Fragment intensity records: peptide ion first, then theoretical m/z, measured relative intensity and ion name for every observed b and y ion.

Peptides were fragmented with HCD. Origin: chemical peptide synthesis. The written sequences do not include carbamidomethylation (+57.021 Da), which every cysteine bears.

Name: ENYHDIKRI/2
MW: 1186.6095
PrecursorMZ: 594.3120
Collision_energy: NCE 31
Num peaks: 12
244.093 48 b2
288.203 12 y2
391.238 58 y6²⁺
416.298 25 y3
472.769 39 y7²⁺
528.765 90 b8²⁺
529.382 45 y4
529.791 22 y8²⁺
644.409 100 y5
772.326 13 b6
781.468 75 y6
944.531 21 y7

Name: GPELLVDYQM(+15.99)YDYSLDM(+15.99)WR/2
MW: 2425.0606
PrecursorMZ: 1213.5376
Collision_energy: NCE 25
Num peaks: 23
155.081 23 b2
175.119 24 y1
284.124 89 b3
361.198 27 y2
397.208 77 b4
508.234 33 y3
510.292 93 b5
609.361 98 b6
623.261 45 y4
724.388 44 b7
736.345 25 y5
823.377 70 y6
887.451 26 b8
986.440 45 y7
1015.509 21 b9
1101.467 49 y8
1162.545 23 b10
1264.530 42 y9
1411.566 58 y10
1539.624 57 y11
1702.688 72 y12
1817.715 100 y13
1916.783 51 y14

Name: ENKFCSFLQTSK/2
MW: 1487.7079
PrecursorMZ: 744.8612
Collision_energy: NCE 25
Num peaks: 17
147.113 13 y1
234.145 33 y2
244.093 13 b2
335.193 47 y3
372.188 20 b3
463.251 33 y4
519.256 40 b4
576.335 27 y5
623.318 100 y10²⁺
679.287 13 b5
680.340 60 y11²⁺
723.404 20 y6
810.436 47 y7
970.466 80 y8
1117.535 93 y9
1154.530 7 b9
1245.630 13 y10

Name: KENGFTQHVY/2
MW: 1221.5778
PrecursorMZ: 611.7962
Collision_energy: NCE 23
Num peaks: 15
182.081 2 y1
258.145 1 b2
281.150 9 y2
418.208 5 y3
471.725 59 b8²⁺
521.259 100 b9²⁺
546.267 1 y4
576.278 2 b5
647.315 3 y5
677.325 1 b6
805.384 7 b7
851.405 2 y7
942.443 11 b8
965.448 5 y8
1094.490 6 y9

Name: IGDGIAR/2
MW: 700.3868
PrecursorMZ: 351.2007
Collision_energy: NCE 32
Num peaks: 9
171.113 7 b2
175.119 18 y1
246.156 6 y2
286.140 3 b3
343.161 3 b4
359.240 2 y3
416.262 61 y4
531.289 22 y5
588.310 100 y6

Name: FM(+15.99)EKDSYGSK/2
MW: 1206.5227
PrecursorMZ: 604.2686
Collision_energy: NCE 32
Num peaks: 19
147.113 24 y1
234.145 19 y2
291.166 27 y3
295.111 27 b2
392.695 3 y7²⁺
424.154 11 b3
454.230 11 y4
457.217 8 y8²⁺
530.734 62 y9²⁺
541.262 32 y5
552.249 3 b4
656.289 43 y6
667.276 8 b5
784.384 43 y7
913.426 100 y8
917.371 3 b7
974.392 5 b8
1060.462 5 y9
1061.424 5 b9

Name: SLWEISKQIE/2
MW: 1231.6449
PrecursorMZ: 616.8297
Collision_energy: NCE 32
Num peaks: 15
148.060 76 y1
201.123 66 b2
261.145 47 y2
387.203 52 b3
389.203 22 y3
516.245 71 b4
517.298 38 y4
604.330 100 y5
629.329 30 b5
716.361 13 b6
717.414 91 y6
844.456 12 b7
846.457 59 y7
972.515 79 b8
1032.536 37 y8

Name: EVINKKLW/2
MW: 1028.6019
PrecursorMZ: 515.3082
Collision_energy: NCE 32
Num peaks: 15
205.097 100 y1
229.118 54 b2
318.181 28 y2
342.202 5 b3
344.711 11 y5²⁺
401.253 56 y6²⁺
413.263 8 b7²⁺
446.276 36 y3
450.787 25 y7²⁺
574.371 31 y4
584.340 7 b5
688.414 66 y5
712.435 15 b6
801.498 62 y6
825.519 36 b7

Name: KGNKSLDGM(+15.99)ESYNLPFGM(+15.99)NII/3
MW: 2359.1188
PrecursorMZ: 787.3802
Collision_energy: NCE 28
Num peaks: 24
132.102 11 y1
245.186 8 y2
372.206 2 b7²⁺
428.262 3 b4
474.234 3 b9²⁺
515.294 2 b5
538.756 6 b10²⁺
582.272 10 b11²⁺
628.378 3 b6
663.803 8 b12²⁺
720.825 39 b13²⁺
743.405 15 b7
777.367 100 b14²⁺
800.426 2 b8
807.407 18 y7
825.893 14 b15²⁺
899.427 22 b16²⁺
927.938 30 b17²⁺
947.461 4 b9
1001.456 19 b18²⁺
1058.477 42 b19²⁺
1076.504 3 b10
1115.019 4 b20²⁺
1553.726 4 b14

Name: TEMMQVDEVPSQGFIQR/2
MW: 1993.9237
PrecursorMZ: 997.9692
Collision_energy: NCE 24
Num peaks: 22
175.119 4 y1
231.098 2 b2
303.178 5 y2
362.138 6 b3
416.262 5 y3
493.179 3 b4
563.330 1 y4
620.352 7 y5
621.237 7 b5
720.305 11 b6
751.884 1 y13²⁺
817.404 2 y14²⁺
835.332 2 b7
882.924 3 y15²⁺
932.495 100 y8
964.375 11 b8
1031.563 12 y9
1063.443 30 b9
1160.606 5 y10
1275.633 19 y11
1374.701 7 y12
1502.760 2 y13

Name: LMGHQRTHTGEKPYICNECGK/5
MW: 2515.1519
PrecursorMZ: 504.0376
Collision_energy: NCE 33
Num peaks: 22
147.113 32 y1
204.134 42 y2
245.132 9 b2
364.165 73 y3
481.243 8 b8²⁺
493.208 17 y4
531.767 12 b9²⁺
546.272 25 b14³⁺
570.744 19 y9²⁺
607.250 46 y5
624.799 18 b11²⁺
637.310 12 b16³⁺
675.324 10 b17³⁺
688.846 14 b12²⁺
693.323 27 y17³⁺
727.824 9 y12²⁺
767.281 100 y6
778.348 9 y13²⁺
818.904 14 b14²⁺
880.365 27 y7
1136.521 8 y19²⁺
1140.481 25 y9